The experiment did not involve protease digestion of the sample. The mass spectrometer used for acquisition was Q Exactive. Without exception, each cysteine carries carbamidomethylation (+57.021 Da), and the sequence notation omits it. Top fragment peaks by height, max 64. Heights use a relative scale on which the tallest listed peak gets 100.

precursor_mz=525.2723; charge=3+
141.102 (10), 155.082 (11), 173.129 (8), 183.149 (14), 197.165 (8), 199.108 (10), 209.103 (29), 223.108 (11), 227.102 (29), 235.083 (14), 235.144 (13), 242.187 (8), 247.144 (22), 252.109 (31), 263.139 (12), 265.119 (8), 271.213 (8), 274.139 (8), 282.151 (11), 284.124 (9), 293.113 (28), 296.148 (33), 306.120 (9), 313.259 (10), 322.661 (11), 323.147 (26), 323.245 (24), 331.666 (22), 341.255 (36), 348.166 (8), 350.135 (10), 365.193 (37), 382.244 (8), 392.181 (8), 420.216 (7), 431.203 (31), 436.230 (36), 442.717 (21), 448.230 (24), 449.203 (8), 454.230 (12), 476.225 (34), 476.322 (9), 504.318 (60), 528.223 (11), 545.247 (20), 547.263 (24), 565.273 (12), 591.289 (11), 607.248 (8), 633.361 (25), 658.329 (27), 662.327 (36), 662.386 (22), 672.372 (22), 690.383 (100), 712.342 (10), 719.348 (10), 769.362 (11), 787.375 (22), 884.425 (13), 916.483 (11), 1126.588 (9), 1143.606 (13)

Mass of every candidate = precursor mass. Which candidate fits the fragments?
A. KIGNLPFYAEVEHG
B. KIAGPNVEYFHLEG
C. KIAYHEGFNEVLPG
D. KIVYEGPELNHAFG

Best fit: D
The counts of b and y ions that match are 1 for A, 1 for B, 1 for C and 14 for D.

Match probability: 99%
Fragment annotation: {"155.082": "int. GP", "199.108": "int. PE-CO", "209.103": "int. HA", "223.108": "y2+", "227.102": "int. PE", "235.144": "int. VY-CO", "242.187": "b2+", "252.109": "int. NH", "263.139": "int. VY", "265.119": "int. YE-CO", "284.124": "int. EGP", "293.113": "int. YE", "313.259": "a3+", "323.147": "int. NHA", "323.245": "b3-H2O+", "341.255": "b3+", "350.135": "int. YEG", "365.193": "int. LNH", "392.181": "int. VYE", "431.203": "y4+", "436.230": "int. LNHA", "442.717": "y8++", "449.203": "int. VYEG", "454.230": "int. PELN", "476.322": "a4+", "504.318": "b4+", "528.223": "y5-NH3+", "545.247": "y5+", "591.289": "int. PELNH", "633.361": "b5+", "658.329": "y6+", "662.327": "int. PELNHA", "662.386": "a6+", "672.372": "b6-H2O+", "690.383": "b6+", "769.362": "y7-H2O+", "787.375": "y7+", "884.425": "y8+", "916.483": "b8+", "1126.588": "b10-NH3+", "1143.606": "b10+"}